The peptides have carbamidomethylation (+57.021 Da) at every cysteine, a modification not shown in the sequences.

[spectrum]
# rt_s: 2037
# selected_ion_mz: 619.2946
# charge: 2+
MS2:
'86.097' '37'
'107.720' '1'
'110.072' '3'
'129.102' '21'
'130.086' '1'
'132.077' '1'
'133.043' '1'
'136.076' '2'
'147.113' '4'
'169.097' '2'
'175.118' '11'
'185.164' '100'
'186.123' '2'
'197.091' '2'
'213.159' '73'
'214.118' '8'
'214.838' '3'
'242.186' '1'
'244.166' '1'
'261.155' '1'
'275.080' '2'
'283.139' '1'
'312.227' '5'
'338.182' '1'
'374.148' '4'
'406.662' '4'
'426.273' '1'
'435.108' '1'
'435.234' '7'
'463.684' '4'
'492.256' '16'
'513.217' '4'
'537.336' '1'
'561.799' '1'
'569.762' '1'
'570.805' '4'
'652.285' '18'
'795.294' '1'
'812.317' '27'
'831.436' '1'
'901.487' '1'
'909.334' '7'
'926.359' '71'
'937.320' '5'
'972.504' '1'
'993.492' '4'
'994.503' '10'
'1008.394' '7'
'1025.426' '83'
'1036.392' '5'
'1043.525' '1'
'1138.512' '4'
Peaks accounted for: L/I immonium = 86.097; C(cam) immonium = 133.043; Y immonium = 136.076; y1 = 175.118; a2 = 185.164; int VN-CO = 186.123; b2 = 213.159; int VN = 214.118; int NC = 275.080; b3 = 312.227; y2 = 338.182; int VNC = 374.148; y6²⁺ = 406.662; b4 = 426.273; int NCC = 435.108; y3 = 435.234; y7²⁺ = 463.684; y4 = 492.256; y8²⁺ = 513.217; y9²⁺ = 569.762; y5 = 652.285; y6-NH3 = 795.294; y6 = 812.317; y7-NH3 = 909.334; y7 = 926.359; y8-NH3 = 1008.394; y8 = 1025.426; y9 = 1138.512
Peptide: VIVNCCGPYR, 0.99
Calculated mass: 1236.5743 Da
Bond coverage: 9 of 9
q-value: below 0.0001
Precursor neutral mass: 1236.575 Da
Order taken from the database: none

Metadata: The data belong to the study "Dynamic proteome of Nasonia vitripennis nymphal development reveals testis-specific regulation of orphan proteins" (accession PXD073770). The sample was prepared from Nasonia vitripennis. Digested with trypsin. Data were collected on Q Exactive HF.